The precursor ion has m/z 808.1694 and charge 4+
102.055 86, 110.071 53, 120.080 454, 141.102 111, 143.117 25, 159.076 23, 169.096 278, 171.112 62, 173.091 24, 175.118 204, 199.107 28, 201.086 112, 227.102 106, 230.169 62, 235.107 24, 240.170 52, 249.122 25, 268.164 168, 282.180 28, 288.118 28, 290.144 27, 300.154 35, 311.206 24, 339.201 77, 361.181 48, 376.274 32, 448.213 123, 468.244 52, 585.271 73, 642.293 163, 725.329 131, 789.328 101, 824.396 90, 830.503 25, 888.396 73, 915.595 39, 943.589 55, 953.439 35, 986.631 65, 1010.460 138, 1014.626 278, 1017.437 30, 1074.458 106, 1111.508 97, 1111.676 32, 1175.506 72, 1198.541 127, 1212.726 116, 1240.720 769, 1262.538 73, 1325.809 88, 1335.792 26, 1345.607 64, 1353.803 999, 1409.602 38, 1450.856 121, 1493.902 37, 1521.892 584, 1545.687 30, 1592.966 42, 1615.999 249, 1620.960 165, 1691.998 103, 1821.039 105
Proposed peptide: [TMT6plex]-LRPSFLAPELPAVAEFSTGEVM[Oxidation]GHSADR
ID confidence: 0.99
Calculated monoisotopic mass: 3228.6440 Da
Error: +1.4 ppm
Bonds covered: 23 of 27
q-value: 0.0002
Precursor neutral mass: 3228.648 Da
Order taken from the database: L1-F5
Peaks accounted for: 175.118 y1 | 290.144 y2 | 361.181 y3 | 448.213 y4 | 585.271 y5 | 642.293 y6 | 789.328 y7 | 888.396 y8 | 1017.437 y9 | 1074.458 y10 | 1175.506 y11 | 1262.538 y12 | 1409.602 y13 | 830.503 b5 | 943.589 b6 | 1014.626 b7 | 1111.676 b8 | 1240.720 b9 | 1353.803 b10 | 1450.856 b11 | 1521.892 b12 | 1620.960 b13 | 1691.998 b14 | 1821.039 b15 | 725.329 y7-CH4SO | 824.396 y8-CH4SO | 953.439 y9-CH4SO | 1010.460 y10-CH4SO | 1111.508 y11-CH4SO | 1198.541 y12-CH4SO | 1345.607 y13-CH4SO | 1545.687 y15-CH4SO | 1335.792 b10-H2O | 915.595 a6 | 986.631 a7 | 1212.726 a9 | 1325.809 a10 | 1493.902 a12 | 1592.966 a13 | 141.102 int AP-CO | 143.117 int AV-CO | 159.076 int TG | 169.096 int AP | 171.112 int AV | 173.091 int AE-CO | 199.107 int PE-CO | 201.086 int AE | 227.102 int PE | 235.107 int SF | 268.164 int PAV | 282.180 int LAP | 288.118 int TGE | 300.154 int VAE | 339.201 int PAVA | 468.244 int PAVAE | 102.055 Imm-E | 110.071 Imm-H | 120.080 Imm-F | 230.169 whole tag

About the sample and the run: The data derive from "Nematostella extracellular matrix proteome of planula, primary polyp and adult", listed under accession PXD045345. Sample species: Nematostella vectensis. Protein digestion was performed with trypsin. The instrument used was Q Exactive.